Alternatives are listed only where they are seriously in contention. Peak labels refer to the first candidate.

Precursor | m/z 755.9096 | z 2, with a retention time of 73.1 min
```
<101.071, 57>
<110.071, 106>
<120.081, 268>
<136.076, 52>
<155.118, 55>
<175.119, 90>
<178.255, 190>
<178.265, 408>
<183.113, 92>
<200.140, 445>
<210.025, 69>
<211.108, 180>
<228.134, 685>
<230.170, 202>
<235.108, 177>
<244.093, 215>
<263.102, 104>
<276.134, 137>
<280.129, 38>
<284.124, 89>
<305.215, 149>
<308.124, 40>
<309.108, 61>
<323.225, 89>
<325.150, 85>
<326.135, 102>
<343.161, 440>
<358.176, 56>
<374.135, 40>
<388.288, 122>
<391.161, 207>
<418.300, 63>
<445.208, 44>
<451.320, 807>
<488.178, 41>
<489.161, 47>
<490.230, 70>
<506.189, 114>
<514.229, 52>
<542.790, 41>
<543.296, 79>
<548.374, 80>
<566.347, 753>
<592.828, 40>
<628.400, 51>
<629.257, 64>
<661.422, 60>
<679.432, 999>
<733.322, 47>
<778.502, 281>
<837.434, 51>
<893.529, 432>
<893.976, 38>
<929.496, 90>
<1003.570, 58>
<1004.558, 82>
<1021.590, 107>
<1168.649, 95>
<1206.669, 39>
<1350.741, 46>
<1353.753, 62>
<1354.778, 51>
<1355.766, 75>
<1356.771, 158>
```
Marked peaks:
451.32	y1 +K[TMTpro]
566.35	y2 +D
679.43	y3 +L
778.50	y4 +V
893.53	y5 +D
1021.59	y6 +Q
1168.65	y7 +F
228.13	b2 +NL
343.16	b3 +D
490.23	b4 +F
733.32	b6 +QD
661.42	y3-H2O
1003.57	y6-H2O
1004.56	y6-NH3
211.11	b2-NH3
325.15	b3-H2O
326.14	b3-NH3
200.14	a2
235.11	int DF-CO
244.09	int QD
263.10	int DF
276.13	int FQ
391.16	int DFQ
506.19	int DFQD
101.07	Imm-Q
120.08	Imm-F
305.22	intact tag
Ranking: {"NLDFQDVLDK[TMTpro]": 0.99}
Modifications: a TMTpro tag on K10; Cleavages seen: 8 of 9; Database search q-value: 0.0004; Protein's organism: Mus musculus; Neutral mass: 1509.805 Da; Residues the ladder does not order: N1-L2

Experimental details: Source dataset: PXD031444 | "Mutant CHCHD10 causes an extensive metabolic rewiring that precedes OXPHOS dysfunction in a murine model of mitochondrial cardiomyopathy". organism=Mus musculus. Conditions of this sample: material: heart. The digestion used trypsin. Acquisition details: instrument Orbitrap Fusion Lumos, fragmentation HCD.